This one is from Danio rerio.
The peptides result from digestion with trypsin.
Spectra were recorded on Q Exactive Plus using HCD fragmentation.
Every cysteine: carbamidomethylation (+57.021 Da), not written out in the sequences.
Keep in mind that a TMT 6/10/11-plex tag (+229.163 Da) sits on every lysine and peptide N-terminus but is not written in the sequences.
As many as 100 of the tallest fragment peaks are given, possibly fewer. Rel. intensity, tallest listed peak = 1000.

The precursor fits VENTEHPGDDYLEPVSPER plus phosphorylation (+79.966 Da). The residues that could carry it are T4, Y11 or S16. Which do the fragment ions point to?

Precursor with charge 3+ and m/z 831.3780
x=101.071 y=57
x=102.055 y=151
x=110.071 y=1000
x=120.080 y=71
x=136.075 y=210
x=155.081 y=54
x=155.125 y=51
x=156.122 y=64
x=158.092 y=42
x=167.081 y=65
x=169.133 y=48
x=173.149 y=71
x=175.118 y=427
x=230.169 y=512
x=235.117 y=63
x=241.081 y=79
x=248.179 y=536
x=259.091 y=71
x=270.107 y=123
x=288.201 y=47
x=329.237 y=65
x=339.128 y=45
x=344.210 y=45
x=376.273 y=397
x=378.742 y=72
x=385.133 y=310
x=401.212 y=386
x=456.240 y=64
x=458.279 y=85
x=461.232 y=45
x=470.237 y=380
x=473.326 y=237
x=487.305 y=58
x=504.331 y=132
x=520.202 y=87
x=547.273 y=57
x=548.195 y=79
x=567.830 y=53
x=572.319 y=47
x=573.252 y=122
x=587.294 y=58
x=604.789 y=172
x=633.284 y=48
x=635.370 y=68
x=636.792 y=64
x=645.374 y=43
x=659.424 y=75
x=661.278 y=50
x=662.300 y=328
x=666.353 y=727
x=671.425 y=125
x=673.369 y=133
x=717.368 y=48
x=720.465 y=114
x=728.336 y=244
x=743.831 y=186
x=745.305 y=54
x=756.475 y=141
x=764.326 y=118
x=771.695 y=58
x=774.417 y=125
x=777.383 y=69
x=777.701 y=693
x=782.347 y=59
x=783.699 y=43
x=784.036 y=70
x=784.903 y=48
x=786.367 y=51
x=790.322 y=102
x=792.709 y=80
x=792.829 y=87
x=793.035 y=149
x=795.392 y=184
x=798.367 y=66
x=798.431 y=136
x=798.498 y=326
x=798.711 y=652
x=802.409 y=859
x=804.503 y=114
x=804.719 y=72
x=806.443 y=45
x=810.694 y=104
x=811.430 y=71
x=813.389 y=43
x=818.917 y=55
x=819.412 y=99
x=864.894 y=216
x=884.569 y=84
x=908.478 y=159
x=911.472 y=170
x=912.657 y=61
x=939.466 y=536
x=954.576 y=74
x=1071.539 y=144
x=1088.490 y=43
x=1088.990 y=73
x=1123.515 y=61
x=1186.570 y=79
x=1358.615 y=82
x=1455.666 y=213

S16, not Y11, is consistent with b11++ at 743.831, y6+ at 764.326 and b13++ at 864.894. Supporting ion data: b10++ at 662.300, b5+ at 802.409 and b6+ at 939.466. Fit: S16, not T4. The location is S16: VENTEHPGDDYLEPVS(ph)PER.

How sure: 99%
Assignments: 175.118 y1+ | 401.212 y3+ | 764.326 y6+ | 329.237 b1+ | 458.279 b2+ | 572.319 b3+ | 673.369 b4+ | 802.409 b5+ | 939.466 b6+ | 470.237 b6++ | 547.273 b8++ | 604.789 b9++ | 662.300 b10++ | 743.831 b11++ | 864.894 b13++ | 158.092 y1-NH3+ | 666.353 y6-H3PO4+ | 795.392 y7-H3PO4+ | 908.478 y8-H3PO4+ | 1071.539 y9-H3PO4+ | 1186.570 y10-H3PO4+ | 1358.615 y12-H3PO4+ | 1455.666 y13-H3PO4+ | 728.336 y13-H3PO4++ | 461.232 b6-H2O++ | 645.374 a4+ | 774.417 a5+ | 911.472 a6+ | 798.711 precursor-H3PO4+++ | 155.081 internal PG | 235.117 internal HP | 270.107 internal PGD | 385.133 internal PGDD | 548.195 internal PGDDY | 661.278 internal PGDDYL | 102.055 immonium E | 110.071 immonium H | 136.075 immonium Y | 230.169 cleaved tag